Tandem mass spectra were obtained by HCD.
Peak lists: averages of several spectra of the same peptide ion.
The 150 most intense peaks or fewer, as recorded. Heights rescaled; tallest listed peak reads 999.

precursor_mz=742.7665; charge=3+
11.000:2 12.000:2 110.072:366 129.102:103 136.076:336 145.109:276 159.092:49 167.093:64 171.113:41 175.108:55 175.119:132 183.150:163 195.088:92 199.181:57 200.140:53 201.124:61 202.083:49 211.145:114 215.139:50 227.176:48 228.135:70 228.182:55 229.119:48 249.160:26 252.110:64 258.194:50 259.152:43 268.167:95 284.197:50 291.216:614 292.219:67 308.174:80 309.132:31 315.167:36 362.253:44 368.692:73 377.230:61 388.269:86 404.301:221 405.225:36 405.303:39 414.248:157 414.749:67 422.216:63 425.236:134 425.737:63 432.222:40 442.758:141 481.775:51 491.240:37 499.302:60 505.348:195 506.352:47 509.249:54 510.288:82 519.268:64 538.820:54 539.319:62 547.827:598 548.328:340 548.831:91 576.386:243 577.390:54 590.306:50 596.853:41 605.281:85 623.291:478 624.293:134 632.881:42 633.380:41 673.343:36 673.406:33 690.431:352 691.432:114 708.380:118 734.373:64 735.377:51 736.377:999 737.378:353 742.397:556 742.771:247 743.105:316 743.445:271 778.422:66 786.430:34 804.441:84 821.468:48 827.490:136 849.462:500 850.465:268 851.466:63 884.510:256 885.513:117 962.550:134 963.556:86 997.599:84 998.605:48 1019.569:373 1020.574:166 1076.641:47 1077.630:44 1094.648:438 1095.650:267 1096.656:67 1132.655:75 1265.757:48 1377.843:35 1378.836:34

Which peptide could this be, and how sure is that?
[+144.1021]-YNSNLILGLPLGHNATLK[+144.1021] 0.99

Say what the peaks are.
H immonium 110.072, Y immonium 136.076, whole tag 145.109, int GH-28 167.093, int LG 171.113, int LP-28 183.150, int GH 195.088, int LI-28 199.181, int NL-28 200.140, int NS 202.083, int LP 211.145, int TL 215.139, int LI 227.176, int NL 228.135, int HN 252.110, int GLP 268.167, int ILG 284.197, y1 291.216, y1 isotope 292.219, b1 308.174, int GHN 309.132, int SNL 315.167, y2 404.301, int PLGH 405.225, y2 isotope 405.303, y6^2+ 414.248, y6^2+ isotope 414.749, b2 422.216, y7^2+ 442.758, b3-18 491.240, y8^2+ 499.302, y3 505.348, y3 isotope 506.352, b3 509.249, int PLGHN 519.268, y9-18^2+ 538.820, y9-17^2+ 539.319, y9^2+ 547.827, y9^2+ isotope 548.328, y9^2+ 2nd isotope 548.831, y4 576.386, y4 isotope 577.390, int PLGHNA 590.306, b4-18 605.281, b4 623.291, b4 isotope 624.293, y11^2+ 632.881, y11^2+ isotope 633.380, y5-17 673.406, y5 690.431, y5 isotope 691.432, a5 708.380, b5 736.377, b5 isotope 737.378, precursor^3+ 742.771, precursor^3+ isotope 743.105, precursor^3+ 2nd isotope 743.445, a6 821.468, y6 827.490, b6 849.462, b6 isotope 850.465, b6 2nd isotope 851.466, y7 884.510, y7 isotope 885.513, b7 962.550, b7 isotope 963.556, y8 997.599, y8 isotope 998.605, b8 1019.569, b8 isotope 1020.574, y9-18 1076.641, y9-17 1077.630, y9 1094.648, y9 isotope 1095.650, y9 2nd isotope 1096.656, b9 1132.655, y12 1377.843, y12 isotope 1378.836

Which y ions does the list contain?
y1, y2, y3, y4, y5, y6, y7, y8, y9, y11 and y12.

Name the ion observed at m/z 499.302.
The m/z 499.302 peak is y8^2+, meaning the last 8 residues (LGHNATLK), charge 2+.